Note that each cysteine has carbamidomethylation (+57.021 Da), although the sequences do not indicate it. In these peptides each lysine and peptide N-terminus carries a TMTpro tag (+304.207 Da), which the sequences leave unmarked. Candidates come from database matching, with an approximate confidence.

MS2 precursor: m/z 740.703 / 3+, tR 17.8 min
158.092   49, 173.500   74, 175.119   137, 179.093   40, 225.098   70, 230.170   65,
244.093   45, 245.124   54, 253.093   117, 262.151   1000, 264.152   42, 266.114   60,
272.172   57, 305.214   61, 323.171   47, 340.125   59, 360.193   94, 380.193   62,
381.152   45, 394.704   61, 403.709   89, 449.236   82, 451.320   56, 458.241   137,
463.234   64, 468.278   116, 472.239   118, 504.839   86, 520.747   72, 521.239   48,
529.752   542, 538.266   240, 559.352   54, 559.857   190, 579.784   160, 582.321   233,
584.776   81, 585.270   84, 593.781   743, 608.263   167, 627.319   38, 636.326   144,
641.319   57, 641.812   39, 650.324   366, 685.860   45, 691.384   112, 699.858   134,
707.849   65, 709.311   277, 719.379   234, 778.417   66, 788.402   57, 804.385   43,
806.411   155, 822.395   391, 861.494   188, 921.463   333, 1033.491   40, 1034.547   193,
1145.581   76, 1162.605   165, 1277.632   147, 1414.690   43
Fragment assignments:
175.119 → y1
262.151 → y2
608.263 → y6
709.311 → y7
822.395 → y8
921.463 → y9
1034.547 → y10
1162.605 → y11
1277.632 → y12
1414.690 → y13
707.849 → y13(2+)
468.278 → b1
582.321 → b2
719.379 → b3
360.193 → b3(2+)
806.411 → b4
403.709 → b4(2+)
472.239 → b5(2+)
529.752 → b6(2+)
593.781 → b7(2+)
650.324 → b8(2+)
699.858 → b9(2+)
158.092 → y1-NH3
245.124 → y2-NH3
804.385 → y8-H2O
1145.581 → y11-NH3
788.402 → b4-H2O
394.704 → b4-H2O(2+)
463.234 → b5-H2O(2+)
520.747 → b6-H2O(2+)
521.239 → b6-NH3(2+)
584.776 → b7-H2O(2+)
585.270 → b7-NH3(2+)
641.319 → b8-H2O(2+)
641.812 → b8-NH3(2+)
691.384 → a3
778.417 → a4
225.098 → int(HS)
244.093 → int(DQ)
253.093 → int(HD)
340.125 → int(SHD)
381.152 → int(HDQ)
305.214 → intact tag
Top hit: YNHSHDQLVLTGSSDSR
Probability correct: 0.99
Modified residues: only the fixed ones
Chemical formula: C87[13C]7H147N27[15N]2O33
Explained intensity: 79%
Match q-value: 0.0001
Source protein: EARP and GARP complex-interacting protein 1 (Eipr1, Q5PPK9)
Organism: Rattus norvegicus
Stretches of unproven order: G12-D15

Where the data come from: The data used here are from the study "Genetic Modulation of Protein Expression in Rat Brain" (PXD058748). Origin (species): Rattus norvegicus. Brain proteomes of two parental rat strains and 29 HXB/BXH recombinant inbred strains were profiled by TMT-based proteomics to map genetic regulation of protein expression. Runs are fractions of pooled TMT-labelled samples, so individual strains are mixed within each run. The proteins had been digested by trypsin. The measurements used Orbitrap Fusion as the mass spectrometer and HCD for fragmentation.